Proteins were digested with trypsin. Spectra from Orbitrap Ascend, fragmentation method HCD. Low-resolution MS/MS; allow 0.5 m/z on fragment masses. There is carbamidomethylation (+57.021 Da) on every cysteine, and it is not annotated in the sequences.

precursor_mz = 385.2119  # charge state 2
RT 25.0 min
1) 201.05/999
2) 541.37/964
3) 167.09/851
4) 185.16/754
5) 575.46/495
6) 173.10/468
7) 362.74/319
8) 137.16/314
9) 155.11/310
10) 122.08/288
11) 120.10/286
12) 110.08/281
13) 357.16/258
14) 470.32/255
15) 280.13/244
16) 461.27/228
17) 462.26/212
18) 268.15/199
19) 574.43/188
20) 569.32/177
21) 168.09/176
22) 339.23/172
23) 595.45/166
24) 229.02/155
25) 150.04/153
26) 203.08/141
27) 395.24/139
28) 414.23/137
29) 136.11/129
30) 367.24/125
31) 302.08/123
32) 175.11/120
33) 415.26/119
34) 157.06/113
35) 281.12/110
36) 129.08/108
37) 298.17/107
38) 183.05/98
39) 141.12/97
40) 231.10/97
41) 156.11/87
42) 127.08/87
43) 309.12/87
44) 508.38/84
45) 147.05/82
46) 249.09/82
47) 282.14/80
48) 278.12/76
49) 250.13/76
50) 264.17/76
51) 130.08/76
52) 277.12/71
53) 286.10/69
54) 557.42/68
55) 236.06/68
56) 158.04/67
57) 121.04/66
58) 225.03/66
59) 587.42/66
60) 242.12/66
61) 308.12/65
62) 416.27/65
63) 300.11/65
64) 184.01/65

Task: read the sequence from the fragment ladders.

Precursor neutral mass is 768.409 Da (m/z 385.2119, charge state 2+).

Stepping through the y ions from the C-terminus, beginning from water plus a proton (19.018):
y? 155.11: +136.09 = a stretch that the mass alone does not identify
y? 268.15: +113.04 = L/I
y? 339.23: +71.08 = A
y? 569.32: +230.09 = a gap (could be D + D, or E + T, or M + V, in either order)
From the last y ion up to MH+: 200.10 = a gap (could be A + E, or L/I + S, or T + V, in either order)

Combined: {200.10}{230.09}AL{136.09}. These steps give only the mass of each gap. Read L as L or I.

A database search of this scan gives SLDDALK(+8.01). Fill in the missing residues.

200.10 Da is SL, whose residues add up to 200.116.
230.09 Da is DD, whose residues add up to 230.054.
136.09 Da is K(+8.01), whose residues add up to 136.109.
Whole peptide: calculated 768.411 Da, measured 768.409.

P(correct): 95%
Peak annotations:
mz,ion
137.16,y1-18
155.11,y1
173.10,a2
183.05,b2-18
201.05,b2
268.15,y2
298.17,b3-18
339.23,y3
569.32,y5